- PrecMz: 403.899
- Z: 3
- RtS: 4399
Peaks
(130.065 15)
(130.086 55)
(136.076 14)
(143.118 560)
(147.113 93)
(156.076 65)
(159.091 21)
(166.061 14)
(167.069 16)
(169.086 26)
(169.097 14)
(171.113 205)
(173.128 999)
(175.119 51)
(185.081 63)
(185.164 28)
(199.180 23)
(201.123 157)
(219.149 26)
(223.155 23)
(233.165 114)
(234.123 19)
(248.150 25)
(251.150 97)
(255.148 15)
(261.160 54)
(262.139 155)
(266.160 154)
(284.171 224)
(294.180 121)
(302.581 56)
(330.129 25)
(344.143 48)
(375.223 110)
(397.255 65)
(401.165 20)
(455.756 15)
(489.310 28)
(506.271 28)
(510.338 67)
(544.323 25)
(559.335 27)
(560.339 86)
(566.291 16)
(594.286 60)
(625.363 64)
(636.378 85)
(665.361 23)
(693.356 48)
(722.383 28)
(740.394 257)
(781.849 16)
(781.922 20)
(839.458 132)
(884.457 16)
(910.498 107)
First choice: SLVAVDDLLHK [almost certain, 99%]
Molecular formula: C54H92N14O17; Calculated mass: 1208.6765 Da; Explained intensity: 69%; Protein: Homoserine dehydrogenase (KK1_011356, A0A151TDL9); Location: 46-56; Neutral mass: 1208.675 Da; Stretches of unproven order: S1-L2
Peak assignments:
147.113,y1
284.171,y2
397.255,y3
510.338,y4
625.363,y5
740.394,y6
839.458,y7
910.498,y8
455.756,y8++
201.123,b2
130.086,y1-NH3
266.160,y2-H2O
722.383,y6-H2O
173.128,a2
143.118,internal-VA-CO
171.113,internal-VA
223.155,internal-LH-CO
251.150,internal-LH
330.129,internal-VDD
344.143,internal-DDL
401.165,internal-AVDD

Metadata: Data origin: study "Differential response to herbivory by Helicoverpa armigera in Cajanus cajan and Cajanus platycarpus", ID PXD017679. This one is from Cajanus cajan. Recorded for this sample: material: leaf. Proteolysis: trypsin. Tandem mass spectra were obtained on Q Exactive HF.